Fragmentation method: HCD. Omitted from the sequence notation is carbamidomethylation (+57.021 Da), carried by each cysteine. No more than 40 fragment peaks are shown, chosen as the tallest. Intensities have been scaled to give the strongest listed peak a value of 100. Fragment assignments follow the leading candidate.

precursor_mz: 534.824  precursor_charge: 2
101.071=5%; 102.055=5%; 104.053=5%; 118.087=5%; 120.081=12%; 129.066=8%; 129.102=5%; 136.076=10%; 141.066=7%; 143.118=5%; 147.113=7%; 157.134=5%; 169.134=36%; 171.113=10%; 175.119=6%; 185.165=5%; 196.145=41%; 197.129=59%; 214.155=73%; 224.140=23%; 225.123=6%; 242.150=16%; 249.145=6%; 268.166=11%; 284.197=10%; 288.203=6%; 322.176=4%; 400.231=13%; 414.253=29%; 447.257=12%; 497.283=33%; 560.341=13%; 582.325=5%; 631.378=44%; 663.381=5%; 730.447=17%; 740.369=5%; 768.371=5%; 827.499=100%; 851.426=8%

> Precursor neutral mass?
Applying (m/z − 1.00728) × 2 yields 1067.633 Da.

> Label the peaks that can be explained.
147.11 (y1), 447.26 (y4), 560.34 (y5), 631.38 (y6), 730.45 (y7), 827.50 (y8), 414.25 (y8(2+)), 242.15 (b2), 129.10 (y1-18), 224.14 (b2-18), 225.12 (b2-17), 322.18 (b3-17), 101.07 (a1), 214.16 (a2), 143.12 (int VA-28), 169.13 (int PV-28), 171.11 (int VA), 197.13 (int PV), 268.17 (int PVA), 284.20 (int VAL), 582.33 (int PVALNS)

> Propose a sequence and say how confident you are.
QLPVALNSVK
Estimated confidence: secure

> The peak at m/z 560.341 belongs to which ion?
The annotation at m/z 560.341 is y5, which stands for the last 5 residues (LNSVK), charge 1+.

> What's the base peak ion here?
mz=827.499; ion=y8; description=the last 8 residues (PVALNSVK), charge 1+